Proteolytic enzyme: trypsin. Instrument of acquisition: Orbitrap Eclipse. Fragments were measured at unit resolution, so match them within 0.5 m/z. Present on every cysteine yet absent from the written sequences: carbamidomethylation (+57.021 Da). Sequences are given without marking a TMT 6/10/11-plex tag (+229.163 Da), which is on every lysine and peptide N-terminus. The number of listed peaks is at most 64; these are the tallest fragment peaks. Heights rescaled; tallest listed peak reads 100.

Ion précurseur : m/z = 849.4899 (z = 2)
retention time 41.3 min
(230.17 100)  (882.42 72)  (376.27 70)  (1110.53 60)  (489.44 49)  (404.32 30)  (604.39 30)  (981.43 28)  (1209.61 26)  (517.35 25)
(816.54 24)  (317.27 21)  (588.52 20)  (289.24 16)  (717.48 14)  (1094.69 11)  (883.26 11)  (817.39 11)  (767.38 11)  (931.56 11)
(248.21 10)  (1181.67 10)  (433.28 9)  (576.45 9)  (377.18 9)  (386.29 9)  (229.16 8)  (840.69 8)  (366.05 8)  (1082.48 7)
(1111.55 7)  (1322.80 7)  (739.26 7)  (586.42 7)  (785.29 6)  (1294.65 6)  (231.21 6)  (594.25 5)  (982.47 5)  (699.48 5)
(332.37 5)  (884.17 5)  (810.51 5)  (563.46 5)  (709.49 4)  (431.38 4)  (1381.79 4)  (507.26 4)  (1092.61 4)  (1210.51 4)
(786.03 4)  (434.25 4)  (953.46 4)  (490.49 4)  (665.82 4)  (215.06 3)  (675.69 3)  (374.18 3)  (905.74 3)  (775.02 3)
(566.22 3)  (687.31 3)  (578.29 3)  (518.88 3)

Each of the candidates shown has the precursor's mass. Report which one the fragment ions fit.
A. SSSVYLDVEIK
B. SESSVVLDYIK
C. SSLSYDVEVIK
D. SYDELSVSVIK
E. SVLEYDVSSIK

(C)

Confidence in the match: 99%
What each peak is: 289.24 [a1] | 317.27 [b1] | 376.27 [y1 or a2] | 386.29 [b2-18] | 404.32 [b2] | 489.44 [y2] | 490.49 [y2 13C] | 517.35 [b3] | 576.45 [a4] | 586.42 [b4-18] | 588.52 [y3] | 604.39 [b4] | 699.48 [y4-18] | 717.48 [y4] | 767.38 [b5] | 816.54 [y5] | 817.39 [y5 13C] | 840.69 [prec-18(2+)] | 882.42 [b6] | 883.26 [b6 13C] | 931.56 [y6] | 953.46 [a7] | 981.43 [b7] | 982.47 [b7 13C] | 1082.48 [a8] | 1092.61 [b8-18] | 1094.69 [y7] | 1110.53 [b8] | 1111.55 [b8 13C] | 1181.67 [y8] | 1209.61 [b9] | 1210.51 [b9 13C] | 1322.80 [b10] | 1381.79 [y10]